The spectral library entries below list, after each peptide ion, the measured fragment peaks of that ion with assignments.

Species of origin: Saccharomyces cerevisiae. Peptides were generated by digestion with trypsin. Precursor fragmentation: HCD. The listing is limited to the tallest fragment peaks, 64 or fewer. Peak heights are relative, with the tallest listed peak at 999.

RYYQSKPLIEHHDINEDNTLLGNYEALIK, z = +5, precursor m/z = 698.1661
- 110.072/410 imm H
- 120.081/345
- 129.102/598 y1-H2O
- 130.087/164 y1-NH3
- 136.077/261 imm Y
- 147.114/419 y1
- 169.098/272
- 169.134/380
- 211.144/169
- 233.133/967
- 243.134/314
- 261.128/398
- 282.183/241
- 374.212/317
- 521.229/173
- 578.287/187
- 584.788/186
- 585.299/235
- 589.787/181
- 606.378/628
- 623.812/190
- 624.310/223
- 632.322/208 b15 3+
- 675.341/199 b16 3+
- 676.337/200
- 681.326/199
- 708.367/198 b11 2+
- 713.687/585 b17 3+
- 730.449/167
- 737.030/163 y19 3+
- 744.377/210
- 746.025/213
- 751.703/551 b18 3+
- 752.030/852
- 765.041/274
- 773.707/175
- 779.378/614
- 780.041/461 y20 3+
- 785.382/195 b19 3+
- 785.717/389 b19 3+ isotope
- 802.394/236
- 824.425/170
- 826.418/287 b6
- 831.501/405
- 834.433/174 b13 2+
- 859.411/376
- 859.911/999
- 890.967/207 b14 2+
- 907.491/805 y8
- 915.954/356
- 916.452/766
- 930.572/421
- 940.457/203
- 948.494/179
- 977.983/174
- 1012.509/177 b16 2+
- 1020.572/555 y9
- 1038.514/262
- 1041.452/360
- 1043.662/193
- 1070.015/211 b17 2+
- 1109.569/171
- 1110.562/273
- 1246.629/185
Posterior probability: 90%